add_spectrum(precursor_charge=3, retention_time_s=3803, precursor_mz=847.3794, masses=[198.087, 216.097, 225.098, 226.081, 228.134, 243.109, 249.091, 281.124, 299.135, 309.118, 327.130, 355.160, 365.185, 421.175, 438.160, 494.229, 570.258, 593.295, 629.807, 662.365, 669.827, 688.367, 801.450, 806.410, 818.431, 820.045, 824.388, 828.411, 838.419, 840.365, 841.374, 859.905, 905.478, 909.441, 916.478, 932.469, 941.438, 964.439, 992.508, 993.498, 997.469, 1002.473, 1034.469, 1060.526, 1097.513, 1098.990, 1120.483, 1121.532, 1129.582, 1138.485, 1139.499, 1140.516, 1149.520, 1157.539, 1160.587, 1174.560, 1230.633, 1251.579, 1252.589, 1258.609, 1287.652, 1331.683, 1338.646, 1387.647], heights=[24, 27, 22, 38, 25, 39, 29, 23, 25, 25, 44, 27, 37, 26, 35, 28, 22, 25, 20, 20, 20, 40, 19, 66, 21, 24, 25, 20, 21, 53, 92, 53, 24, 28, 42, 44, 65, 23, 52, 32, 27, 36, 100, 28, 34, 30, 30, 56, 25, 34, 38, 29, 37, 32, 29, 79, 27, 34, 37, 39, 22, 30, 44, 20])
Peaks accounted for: 198.087 [int. NT-H2O], 216.097 [int. NT], 225.098 [b2-H2O], 226.081 [b2-NH3], 243.109 [b2], 327.130 [b3-NH3], 365.185 [y3], 494.229 [y4], 593.295 [y5], 629.807 [y12^2], 806.410 [y8], 824.388 [y15^2], 841.374 [parent-H2O^3], 859.905 [y16^2], 905.478 [y9], 909.441 [y17-CH4SO^2], 941.438 [y17^2], 992.508 [y10], 1002.473 [y19-CH4SO^2], 1034.469 [y19^2], 1098.990 [y20^2], 1140.516 [y21-H2O^2], 1149.520 [y21^2], 1258.609 [y12], 1387.647 [y13]
Matches:
- QNTEGEYAM(ox)LEHESVGGVVESMK - 99%
Mods: oxidation on M9
Molecular formula: C105H166N28O41S2
Calculated mass: 2539.1207 Da
Mass error: -1.7 ppm
Matched intensity: 45%
Bonds covered: 14 of 22
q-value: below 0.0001
Protein's organism: Nasonia vitripennis
Order taken from the database: Q1-N2, G5-E6, M9-L10, H12-E13, G16-V18, S21-K23

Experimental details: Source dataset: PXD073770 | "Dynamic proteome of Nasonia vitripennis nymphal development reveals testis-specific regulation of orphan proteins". Origin (species): Nasonia vitripennis. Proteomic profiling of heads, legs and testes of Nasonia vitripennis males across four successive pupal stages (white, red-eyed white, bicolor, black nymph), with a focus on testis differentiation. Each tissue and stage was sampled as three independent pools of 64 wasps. The peptides come from proteins digested with trypsin. Which instrument? Q Exactive HF.